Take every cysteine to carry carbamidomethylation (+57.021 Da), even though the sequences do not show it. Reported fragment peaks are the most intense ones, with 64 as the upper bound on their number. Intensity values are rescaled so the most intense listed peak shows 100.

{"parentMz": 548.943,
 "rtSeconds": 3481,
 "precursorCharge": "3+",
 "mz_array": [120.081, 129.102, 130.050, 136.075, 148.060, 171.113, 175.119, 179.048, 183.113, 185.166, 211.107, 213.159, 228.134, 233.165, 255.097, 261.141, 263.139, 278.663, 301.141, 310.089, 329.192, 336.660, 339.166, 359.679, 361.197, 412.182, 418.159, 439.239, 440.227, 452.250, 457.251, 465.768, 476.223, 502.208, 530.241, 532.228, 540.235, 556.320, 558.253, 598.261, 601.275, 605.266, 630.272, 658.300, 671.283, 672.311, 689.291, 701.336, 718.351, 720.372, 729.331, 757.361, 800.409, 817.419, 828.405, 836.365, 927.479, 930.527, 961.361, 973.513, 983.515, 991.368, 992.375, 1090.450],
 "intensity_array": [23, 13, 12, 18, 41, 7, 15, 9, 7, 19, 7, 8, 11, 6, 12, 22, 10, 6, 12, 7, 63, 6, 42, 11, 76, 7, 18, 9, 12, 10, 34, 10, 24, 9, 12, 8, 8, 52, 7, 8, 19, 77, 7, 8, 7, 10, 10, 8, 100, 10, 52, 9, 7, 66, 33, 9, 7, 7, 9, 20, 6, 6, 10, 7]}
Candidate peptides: {"VAACQAAGVVIEDWR": "almost certain, 99%"}
Formula: C71H113N21O22S
Calculated monoisotopic mass: 1643.8090 Da
Intensity explained: 49%
Cleavages seen: 11 of 14
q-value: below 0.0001
Precursor neutral mass: 1643.807 Da
Peptide ends: one end was not made by the enzyme
Stretches of unproven order: V1-A2, A3-Q5
Fragment ions:
m/z 175.119: y1
m/z 361.197: y2
m/z 476.223: y3
m/z 605.266: y4
m/z 718.351: y5
m/z 359.679: y5++
m/z 817.419: y6
m/z 973.513: y8
m/z 171.113: b2
m/z 530.241: b5
m/z 601.275: b6
m/z 672.311: b7
m/z 729.331: b8
m/z 828.405: b9
m/z 927.479: b10
m/z 701.336: a8
m/z 800.409: a9
m/z 185.166: VI-CO internal
m/z 213.159: VI internal
m/z 228.134: AGV internal

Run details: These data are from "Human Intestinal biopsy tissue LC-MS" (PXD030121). The sample was prepared from Homo sapiens. Sample conditions: material: colon biopsy tissue; clinical group: severe ulcerative colitis; treatment: none (no infliximab history). Digestion: trypsin. Fragmentation was carried out by HCD, with Orbitrap Exploris 480 as the instrument.